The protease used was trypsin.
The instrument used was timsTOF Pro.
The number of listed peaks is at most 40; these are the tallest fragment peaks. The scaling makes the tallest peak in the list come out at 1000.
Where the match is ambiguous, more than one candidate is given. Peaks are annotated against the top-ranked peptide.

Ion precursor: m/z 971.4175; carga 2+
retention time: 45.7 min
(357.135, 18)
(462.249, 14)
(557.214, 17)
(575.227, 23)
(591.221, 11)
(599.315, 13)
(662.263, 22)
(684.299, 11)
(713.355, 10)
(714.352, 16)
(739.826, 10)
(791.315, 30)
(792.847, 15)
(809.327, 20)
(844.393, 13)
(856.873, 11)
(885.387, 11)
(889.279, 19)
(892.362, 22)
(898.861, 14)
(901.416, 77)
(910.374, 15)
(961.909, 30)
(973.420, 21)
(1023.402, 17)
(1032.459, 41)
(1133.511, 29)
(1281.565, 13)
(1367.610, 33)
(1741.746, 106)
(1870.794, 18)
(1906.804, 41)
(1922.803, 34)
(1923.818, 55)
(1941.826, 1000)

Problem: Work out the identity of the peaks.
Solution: y4 = 462.25 | b6-18 = 557.21 | b6 = 575.23 | y5 = 599.32 | b7 = 662.26 | y12^2 = 684.30 | y6 = 713.36 | y13-18^2 = 739.83 | b8-18 = 791.32 | b8 = 809.33 | y7 = 844.39 | b9-18 = 892.36 | y8 = 901.42 | b9 = 910.37 | b10-18 = 1023.40 | y9 = 1032.46 | y10 = 1133.51 | y12 = 1367.61 | y16 = 1741.75 | y17 = 1870.79 | prec = 1941.83

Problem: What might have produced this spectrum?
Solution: AETGSESFTMGMNHLSDK
Match confidence: very high, 99%
Not ruled out: none

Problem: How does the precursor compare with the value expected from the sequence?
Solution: Using the theoretical m/z of 971.4195, one obtains an error of -2.0 ppm.